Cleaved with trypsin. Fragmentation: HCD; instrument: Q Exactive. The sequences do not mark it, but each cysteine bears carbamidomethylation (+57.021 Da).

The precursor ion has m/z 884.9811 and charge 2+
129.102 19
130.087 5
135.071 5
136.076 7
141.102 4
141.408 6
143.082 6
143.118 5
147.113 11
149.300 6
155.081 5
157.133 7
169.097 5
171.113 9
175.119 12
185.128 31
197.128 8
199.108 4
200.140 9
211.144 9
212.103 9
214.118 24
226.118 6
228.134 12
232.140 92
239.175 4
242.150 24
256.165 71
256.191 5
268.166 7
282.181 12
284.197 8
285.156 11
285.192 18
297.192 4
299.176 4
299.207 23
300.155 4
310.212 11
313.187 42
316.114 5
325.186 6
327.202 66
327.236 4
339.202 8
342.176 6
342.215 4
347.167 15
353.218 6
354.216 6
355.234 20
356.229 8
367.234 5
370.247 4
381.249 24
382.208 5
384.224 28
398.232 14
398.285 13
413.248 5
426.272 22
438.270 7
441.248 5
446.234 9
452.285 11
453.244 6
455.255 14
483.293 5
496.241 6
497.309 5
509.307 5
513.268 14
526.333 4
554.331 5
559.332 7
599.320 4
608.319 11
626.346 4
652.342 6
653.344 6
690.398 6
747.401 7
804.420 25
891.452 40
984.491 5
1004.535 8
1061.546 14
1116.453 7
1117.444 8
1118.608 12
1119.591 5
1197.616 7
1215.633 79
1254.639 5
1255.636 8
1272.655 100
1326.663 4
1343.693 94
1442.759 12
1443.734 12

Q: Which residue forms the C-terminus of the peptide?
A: Residue: arginine (R).

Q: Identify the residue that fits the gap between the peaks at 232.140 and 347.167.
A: With a residue mass of 115.027, aspartate (D) matches the gap of 115.027.

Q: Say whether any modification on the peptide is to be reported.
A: Negative.

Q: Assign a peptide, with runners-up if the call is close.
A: LAAAVAGPGGLSGSTLVDGR (confidence 99%)

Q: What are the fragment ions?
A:
m/z 175.119: y(1) +R
m/z 232.140: y(2) +G
m/z 347.167: y(3) +D
m/z 446.234: y(4) +V
m/z 747.401: y(7) +STL
m/z 804.420: y(8) +G
m/z 891.452: y(9) +S
m/z 1004.535: y(10) +L
m/z 1215.633: y(13) +PGG
m/z 608.319: y(13)++
m/z 1272.655: y(14) +G
m/z 1343.693: y(15) +A
m/z 1442.759: y(16) +V
m/z 185.128: b(2) +LA
m/z 256.165: b(3) +A
m/z 327.202: b(4) +A
m/z 426.272: b(5) +V
m/z 497.309: b(6) +A
m/z 554.331: b(7) +G
m/z 1197.616: y(13)-H2O
m/z 599.320: y(13)-H2O++
m/z 1254.639: y(14)-H2O
m/z 1255.636: y(14)-NH3
m/z 1326.663: y(15)-NH3
m/z 690.398: b(9)-H2O
m/z 157.133: a(2)
m/z 299.207: a(4)
m/z 526.333: a(7)
m/z 143.082: int. AA
m/z 143.118: int. AV-CO
m/z 155.081: int. GP
m/z 171.113: int. AV
m/z 212.103: int. GPG
m/z 214.118: int. AAA
m/z 226.118: int. AGP
m/z 228.134: int. VAG
m/z 242.150: int. AAV
m/z 313.187: int. AAAV
m/z 325.186: int. VAGP

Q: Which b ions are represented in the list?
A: b2, b3, b4, b5, b6 and b7.